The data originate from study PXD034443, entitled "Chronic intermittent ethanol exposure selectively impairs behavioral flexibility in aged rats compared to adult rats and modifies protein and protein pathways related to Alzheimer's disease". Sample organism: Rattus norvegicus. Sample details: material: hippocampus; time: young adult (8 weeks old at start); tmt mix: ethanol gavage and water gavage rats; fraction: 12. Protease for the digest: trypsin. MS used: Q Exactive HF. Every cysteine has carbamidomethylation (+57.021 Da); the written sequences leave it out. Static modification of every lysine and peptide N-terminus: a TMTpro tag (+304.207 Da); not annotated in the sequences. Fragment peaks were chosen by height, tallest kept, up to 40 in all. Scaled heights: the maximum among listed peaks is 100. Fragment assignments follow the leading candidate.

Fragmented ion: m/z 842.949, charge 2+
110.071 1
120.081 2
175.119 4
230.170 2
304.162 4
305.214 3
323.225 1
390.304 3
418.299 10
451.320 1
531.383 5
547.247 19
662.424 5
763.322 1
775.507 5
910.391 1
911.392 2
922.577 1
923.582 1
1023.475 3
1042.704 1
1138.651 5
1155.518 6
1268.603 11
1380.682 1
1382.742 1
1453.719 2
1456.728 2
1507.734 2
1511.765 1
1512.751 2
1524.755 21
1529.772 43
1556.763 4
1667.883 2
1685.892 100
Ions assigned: y1 +R = 175.119; y2 +E = 304.162; y5 +GGE = 547.247; y7 +TD = 763.322; y8 +F = 910.391; y9 +L = 1023.475; b1 +I = 418.299; b2 +I = 531.383; b3 +M = 662.424; b4 +L = 775.507; b5 +F = 922.577; b7 +TD = 1138.651; a1 = 390.304; imm. F = 120.081; intact tag = 305.214
Potential peptides:
1. IIMLFTDGGEER, probability 99%
Calculated mass: 1683.8826 Da
Share of listed intensity explained: 26%
Bonds covered: 8 of 11
Protein: Voltage-dependent calcium channel subunit alpha-2/delta-1 (Cacna2d1, P54290)
Observed mass: 1683.883 Da
Order taken from the database: T6-D7, G8-E10